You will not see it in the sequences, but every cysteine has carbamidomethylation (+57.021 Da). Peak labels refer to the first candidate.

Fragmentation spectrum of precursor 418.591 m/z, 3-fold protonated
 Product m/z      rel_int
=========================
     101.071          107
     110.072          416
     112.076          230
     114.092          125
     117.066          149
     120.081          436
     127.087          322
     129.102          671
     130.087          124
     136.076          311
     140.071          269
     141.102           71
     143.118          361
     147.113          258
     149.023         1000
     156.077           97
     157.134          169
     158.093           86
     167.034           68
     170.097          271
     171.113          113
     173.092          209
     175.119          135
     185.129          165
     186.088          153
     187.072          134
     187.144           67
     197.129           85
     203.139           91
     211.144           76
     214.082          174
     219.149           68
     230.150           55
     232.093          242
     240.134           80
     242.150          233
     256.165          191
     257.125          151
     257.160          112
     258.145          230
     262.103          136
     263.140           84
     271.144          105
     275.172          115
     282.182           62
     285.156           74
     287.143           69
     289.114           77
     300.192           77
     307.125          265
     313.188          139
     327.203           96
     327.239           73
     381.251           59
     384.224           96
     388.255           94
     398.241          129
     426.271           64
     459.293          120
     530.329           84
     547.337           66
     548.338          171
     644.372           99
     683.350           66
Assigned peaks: 147.113 (y1 +K), 275.172 (y2 +Q), 388.255 (y3 +I), 459.293 (y4 +A), 230.150 (y4²⁺), 530.329 (y5 +A), 644.372 (y6 +N), 185.129 (b2 +LA), 256.165 (b3 +A), 426.271 (b5 +VA), 129.102 (y1-H2O), 130.087 (y1-NH3), 257.160 (y2-H2O), 258.145 (y2-NH3), 157.134 (a2), 101.071 (imm. Q)
Peptide: LAAVAAINAAIQK (99%)
Calculated monoisotopic mass: 1252.7503 Da; Cleavages seen: 9 of 12; Species: Equus caballus; Neutral mass: 1252.751 Da; Order taken from the database: L1-A2, V4-A5, A6-I7

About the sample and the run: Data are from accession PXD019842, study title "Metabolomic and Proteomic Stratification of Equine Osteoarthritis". The sample material stems from Equus caballus. The sample: material: synovial fluid; extract: ProteoMiner depleted. Enzyme used for proteolysis: trypsin. Spectra from Q Exactive.